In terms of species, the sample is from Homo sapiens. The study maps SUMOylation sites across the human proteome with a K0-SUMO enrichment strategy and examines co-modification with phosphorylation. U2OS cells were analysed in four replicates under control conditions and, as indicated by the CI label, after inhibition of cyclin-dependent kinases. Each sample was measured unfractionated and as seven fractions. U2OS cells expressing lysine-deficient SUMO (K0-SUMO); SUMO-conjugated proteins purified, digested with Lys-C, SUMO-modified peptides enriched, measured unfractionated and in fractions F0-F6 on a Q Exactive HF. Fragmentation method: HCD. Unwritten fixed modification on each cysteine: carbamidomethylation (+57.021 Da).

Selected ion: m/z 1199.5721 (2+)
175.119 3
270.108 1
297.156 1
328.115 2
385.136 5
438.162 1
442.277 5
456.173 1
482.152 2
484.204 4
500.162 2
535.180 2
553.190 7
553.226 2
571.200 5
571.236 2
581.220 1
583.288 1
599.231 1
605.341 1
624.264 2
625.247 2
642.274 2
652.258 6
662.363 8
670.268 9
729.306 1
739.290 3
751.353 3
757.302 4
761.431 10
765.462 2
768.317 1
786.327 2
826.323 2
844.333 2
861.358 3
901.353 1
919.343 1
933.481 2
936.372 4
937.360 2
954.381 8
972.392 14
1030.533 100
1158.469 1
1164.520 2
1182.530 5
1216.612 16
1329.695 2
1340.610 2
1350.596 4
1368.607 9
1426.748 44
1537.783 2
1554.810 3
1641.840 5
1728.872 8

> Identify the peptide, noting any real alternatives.
ADGPDDVSSQPLWPGDVGYGPLR - very strong

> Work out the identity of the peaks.
175.119 (y1), 442.277 (y4), 605.341 (y5), 662.363 (y6), 761.431 (y7), 933.481 (y9), 1030.533 (y10), 1216.612 (y11), 1329.695 (y12), 1426.748 (y13), 1554.810 (y14), 1641.840 (y15), 1728.872 (y16), 456.173 (b5), 571.200 (b6), 670.268 (b7), 757.302 (b8), 844.333 (b9), 972.392 (b10), 1182.530 (b12), 1368.607 (b13), 1537.783 (y14-NH3), 438.162 (b5-H2O), 553.190 (b6-H2O), 652.258 (b7-H2O), 739.290 (b8-H2O), 826.323 (b9-H2O), 954.381 (b10-H2O), 1164.520 (b12-H2O), 1350.596 (b13-H2O), 642.274 (a7), 729.306 (a8), 1340.610 (a13), 270.108 (int DGP), 328.115 (int PDD), 385.136 (int DGPD)

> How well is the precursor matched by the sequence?
m/z calculated: 1199.5691. Resulting error: +2.5 ppm.

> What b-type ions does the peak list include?
b5, b6, b7, b8, b9, b10, b12 and b13.